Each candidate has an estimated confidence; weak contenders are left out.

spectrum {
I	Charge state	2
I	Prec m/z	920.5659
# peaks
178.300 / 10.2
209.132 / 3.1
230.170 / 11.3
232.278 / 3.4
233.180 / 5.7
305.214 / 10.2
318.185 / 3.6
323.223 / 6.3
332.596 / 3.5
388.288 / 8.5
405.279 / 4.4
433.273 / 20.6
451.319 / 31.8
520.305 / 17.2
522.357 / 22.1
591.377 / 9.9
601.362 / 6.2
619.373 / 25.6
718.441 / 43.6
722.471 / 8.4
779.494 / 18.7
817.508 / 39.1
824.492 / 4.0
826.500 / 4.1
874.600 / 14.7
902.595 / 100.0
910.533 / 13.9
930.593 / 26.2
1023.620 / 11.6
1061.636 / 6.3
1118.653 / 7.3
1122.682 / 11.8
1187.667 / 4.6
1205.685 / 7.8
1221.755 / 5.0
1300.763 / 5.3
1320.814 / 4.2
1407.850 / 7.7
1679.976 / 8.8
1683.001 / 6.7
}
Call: [+304.2071]-QSVVVLMGSLAK[+304.2071] 0.99
Modifications: a TMTpro tag on the N-terminus and a TMTpro tag on K12 | Molecular formula: C70[13C]14H148N16[15N]4O22S | Matched intensity: 83% | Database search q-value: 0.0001 | From protein: Stalled ribosome sensor GCN1 (Gcn1, E9PVA8) | Residues: 1317-1328 | Neutral mass: 1839.117 Da | Residues whose order the peaks leave open: none
Peaks accounted for:
* 305.214 = whole tag
* 405.279 = a1
* 433.273 = b1
* 451.319 = y1
* 520.305 = b2
* 522.357 = y2
* 591.377 = a3
* 601.362 = b3-H2O
* 619.373 = b3
* 718.441 = b4
* 722.471 = y4
* 779.494 = y5
* 817.508 = b5
* 902.595 = a6
* 910.533 = y6
* 930.593 = b6
* 1023.620 = y7
* 1061.636 = b7
* 1118.653 = b8
* 1122.682 = y8
* 1187.667 = b9-H2O
* 1205.685 = b9
* 1221.755 = y9
* 1300.763 = b10-H2O
* 1320.814 = y10
* 1407.850 = y11

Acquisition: The sample was taken from Mus musculus. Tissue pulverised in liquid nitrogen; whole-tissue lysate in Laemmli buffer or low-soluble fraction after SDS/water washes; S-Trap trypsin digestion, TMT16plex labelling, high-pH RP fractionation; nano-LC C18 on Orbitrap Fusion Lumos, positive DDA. Recorded for this sample: strain: C57BL/6J; genotype: wild type; mixed in run: ages 6, 15, 24 and 30 months. Cleavage enzyme: trypsin. Spectra were acquired on Orbitrap Fusion Lumos.